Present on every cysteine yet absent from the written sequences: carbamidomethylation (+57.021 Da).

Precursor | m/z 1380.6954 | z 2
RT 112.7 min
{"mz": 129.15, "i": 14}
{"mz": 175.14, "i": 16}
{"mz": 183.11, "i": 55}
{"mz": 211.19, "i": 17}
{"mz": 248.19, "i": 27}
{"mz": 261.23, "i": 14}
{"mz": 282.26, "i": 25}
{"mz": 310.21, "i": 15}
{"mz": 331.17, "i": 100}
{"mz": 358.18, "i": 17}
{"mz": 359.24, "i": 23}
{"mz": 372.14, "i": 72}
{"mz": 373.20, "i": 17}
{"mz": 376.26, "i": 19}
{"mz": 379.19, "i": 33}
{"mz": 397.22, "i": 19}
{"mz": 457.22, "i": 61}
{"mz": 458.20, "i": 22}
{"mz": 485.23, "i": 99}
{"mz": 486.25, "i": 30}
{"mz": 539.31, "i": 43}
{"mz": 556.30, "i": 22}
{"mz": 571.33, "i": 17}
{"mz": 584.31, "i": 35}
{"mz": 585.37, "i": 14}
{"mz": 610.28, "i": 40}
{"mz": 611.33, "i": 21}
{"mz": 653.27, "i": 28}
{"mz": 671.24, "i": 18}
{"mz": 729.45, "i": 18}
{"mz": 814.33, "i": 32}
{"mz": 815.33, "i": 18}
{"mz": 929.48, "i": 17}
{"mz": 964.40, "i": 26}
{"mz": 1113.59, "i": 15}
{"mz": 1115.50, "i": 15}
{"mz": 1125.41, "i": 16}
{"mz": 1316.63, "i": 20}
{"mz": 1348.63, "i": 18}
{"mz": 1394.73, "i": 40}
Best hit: FSPGYM(ox)AM(ox)AHQLPIAGVVEAVIDGVR
Match confidence: tentative, 60%
Close rivals: another sequence or form, tentative, 40%
Neutral mass: 2759.376 Da
Marked peaks: 175.14: y(1); 331.17: y(3); 671.24: a(6); 729.45: y(7); 1113.59: y(11); 1125.41: b(10); 1348.63: b(12)-H2O; 1394.73: y(14)

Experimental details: Sample conditions: organism: Salmonella enterica serovar Typhimurium; material: cells; medium: M9CA medium with glucose. Enzyme used for proteolysis: trypsin. Analysis was carried out on Orbitrap Fusion Lumos. Fragments were measured at unit resolution, so match them within 0.5 m/z.